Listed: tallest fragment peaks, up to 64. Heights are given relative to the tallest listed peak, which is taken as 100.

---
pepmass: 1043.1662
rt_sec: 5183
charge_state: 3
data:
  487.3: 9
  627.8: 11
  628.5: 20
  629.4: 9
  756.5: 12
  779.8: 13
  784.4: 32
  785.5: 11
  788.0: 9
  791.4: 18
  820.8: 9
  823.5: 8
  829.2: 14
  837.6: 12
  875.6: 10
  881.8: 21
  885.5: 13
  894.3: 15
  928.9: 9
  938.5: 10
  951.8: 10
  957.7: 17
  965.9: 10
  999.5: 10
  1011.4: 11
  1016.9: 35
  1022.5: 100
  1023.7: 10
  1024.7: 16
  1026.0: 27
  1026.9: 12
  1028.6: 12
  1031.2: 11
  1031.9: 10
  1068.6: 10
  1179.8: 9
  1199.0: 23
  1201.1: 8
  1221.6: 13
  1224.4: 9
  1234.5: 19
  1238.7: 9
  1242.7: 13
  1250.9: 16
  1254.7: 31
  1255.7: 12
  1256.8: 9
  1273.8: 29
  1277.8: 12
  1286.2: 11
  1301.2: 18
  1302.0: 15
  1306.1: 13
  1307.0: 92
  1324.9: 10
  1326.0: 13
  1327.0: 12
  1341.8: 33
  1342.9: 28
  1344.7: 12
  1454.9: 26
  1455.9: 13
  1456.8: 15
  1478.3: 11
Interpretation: C[Pyro-carbamidomethyl]DIDIRKDLYANNVLSGGTTM[Oxidation]YPGIADR, 30%; or C[Pyro-carbamidomethyl]DIDIRKDLYANNVLSGGTTMYP[Oxidation]GIADR, 5%
Too few site-determining ions to place the modification firmly.
Measured neutral mass: 3126.477 Da
Peak annotations under the best match: b4 at 487.3, y6 at 628.5, y6+i at 629.4, b6 at 756.5, b13(2+) at 788.0, y7 at 791.4, b14(2+) at 837.6, b15(2+) at 894.3, y8 at 938.5, b8 at 999.5, y9-NH3 at 1022.5, y9-NH3+i at 1023.7, b22(2+) at 1250.9, y12 at 1254.7, y12+i at 1255.7, y13 at 1341.8, y13+i at 1342.9, y14 at 1454.9, y14+i at 1455.9

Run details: Species of origin: Mus musculus. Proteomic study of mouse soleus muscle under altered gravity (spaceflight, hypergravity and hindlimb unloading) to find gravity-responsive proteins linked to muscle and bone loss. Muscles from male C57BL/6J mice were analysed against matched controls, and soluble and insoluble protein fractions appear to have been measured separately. Digestion: trypsin. The instrument used was LTQ Orbitrap Elite. Fragment tolerance: 0.5 m/z.